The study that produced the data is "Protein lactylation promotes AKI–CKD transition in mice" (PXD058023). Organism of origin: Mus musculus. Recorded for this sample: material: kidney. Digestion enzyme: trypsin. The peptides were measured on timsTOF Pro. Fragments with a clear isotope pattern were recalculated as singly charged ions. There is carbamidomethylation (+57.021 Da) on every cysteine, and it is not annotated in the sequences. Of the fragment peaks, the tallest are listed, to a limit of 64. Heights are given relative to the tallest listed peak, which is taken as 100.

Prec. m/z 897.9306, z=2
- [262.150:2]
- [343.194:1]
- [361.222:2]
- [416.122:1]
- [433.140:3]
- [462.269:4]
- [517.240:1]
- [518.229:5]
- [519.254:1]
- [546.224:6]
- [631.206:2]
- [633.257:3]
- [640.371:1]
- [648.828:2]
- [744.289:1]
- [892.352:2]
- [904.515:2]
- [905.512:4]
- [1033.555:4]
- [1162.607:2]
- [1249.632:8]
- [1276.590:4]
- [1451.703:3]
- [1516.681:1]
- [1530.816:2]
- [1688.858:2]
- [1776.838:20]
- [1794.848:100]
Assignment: GMDELSEEDK[hydroxyisobutyryl]LTVSR (prob. 90%)
Modifications: hydroxyisobutyrylation on K10
Elemental formula: C73H123N19O31S
Calculated mass: 1793.8353 Da
Mass error: +6.3 ppm
Intensity explained: 76%
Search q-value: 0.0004
Protein match: ATP synthase F(1) complex catalytic subunit beta, mitochondrial (Atp5f1b, P56480)
Protein positions: 442-456
Precursor neutral mass: 1793.847 Da
Peptide ends: one end was not made by the enzyme
Annotation:
- [262.150:2] y2
- [343.194:1] ?
- [361.222:2] y3
- [416.122:1] ?
- [433.140:3] b4
- [462.269:4] y4
- [517.240:1] ?
- [518.229:5] a5
- [519.254:1] ?
- [546.224:6] b5
- [631.206:2] ?
- [633.257:3] b6
- [640.371:1] ?
- [648.828:2] ?
- [744.289:1] b7-H2O
- [892.352:2] ?
- [904.515:2] y7
- [905.512:4] ?
- [1033.555:4] y8
- [1162.607:2] y9
- [1249.632:8] y10
- [1276.590:4] ?
- [1451.703:3] ?
- [1516.681:1] b13-NH3
- [1530.816:2] ?
- [1688.858:2] ?
- [1776.838:20] ?
- [1794.848:100] precursor